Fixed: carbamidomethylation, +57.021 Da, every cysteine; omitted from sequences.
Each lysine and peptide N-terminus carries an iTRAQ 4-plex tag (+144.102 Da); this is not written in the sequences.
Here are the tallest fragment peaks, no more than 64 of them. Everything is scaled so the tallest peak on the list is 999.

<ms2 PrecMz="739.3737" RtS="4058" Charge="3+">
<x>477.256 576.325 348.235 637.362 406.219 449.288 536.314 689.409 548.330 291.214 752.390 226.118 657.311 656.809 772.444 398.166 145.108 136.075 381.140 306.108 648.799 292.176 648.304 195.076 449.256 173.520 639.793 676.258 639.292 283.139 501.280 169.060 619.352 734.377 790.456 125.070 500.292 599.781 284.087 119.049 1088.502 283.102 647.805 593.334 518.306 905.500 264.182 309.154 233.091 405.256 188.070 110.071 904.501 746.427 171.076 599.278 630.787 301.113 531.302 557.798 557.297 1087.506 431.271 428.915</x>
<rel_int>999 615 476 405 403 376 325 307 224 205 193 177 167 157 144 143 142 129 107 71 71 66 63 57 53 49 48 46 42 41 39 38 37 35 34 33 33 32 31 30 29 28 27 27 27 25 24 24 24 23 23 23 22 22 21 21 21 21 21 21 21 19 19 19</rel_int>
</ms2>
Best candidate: FNAVLTNPQGDYDTSTGK
Confidence in the match: 99%
Molecular formula: C91[13C]6H150N24[15N]2O33; Intensity explained: 85%; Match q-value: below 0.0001; Protein: Complement C1q subcomponent subunit C (C1QC, P02747); Position in protein: 140-157; Measured neutral mass: 2215.099 Da
Peak labels:
136.075	imm. Y
145.108	intact tag
226.118	int PQ
264.182	a1
283.139	int PQG
291.214	y1
292.176	b1
301.113	int QGD
348.235	y2
398.166	int PQGD
406.219	b2
431.271	y3-H2O
449.288	y3
477.256	b3
518.306	y4-H2O
536.314	y4
548.330	a4
576.325	b4
599.278	y10-H2O 2+
599.781	y10-H2O 2+ isotope
619.352	y5-H2O
637.362	y5
647.805	y11-H2O 2+
656.809	y11 2+
657.311	y11 2+ isotope
676.258	int PQGDYD
689.409	b5
734.377	y6-H2O
752.390	y6
772.444	b6-H2O
790.456	b6
904.501	b7
905.500	b7 isotope
1087.506	y9

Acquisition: Organism(s): Homo sapiens. The study examines the proteomic basis of intracranial aneurysm formation, rupture and subsequent cerebral vasospasm. Pooled brain vessel tissue and serum from three patient subgroups with intracranial aneurysm and a control group without cerebrovascular disorder were compared by iTRAQ labelling, with each run holding all four groups. The sample: material: brain vessel tissue; groups in itraq mix: control and three intracranial aneurysm subgroups (pooled). Enzymatic digestion was performed using trypsin. The measurements used LTQ Orbitrap as the mass spectrometer and HCD for fragmentation.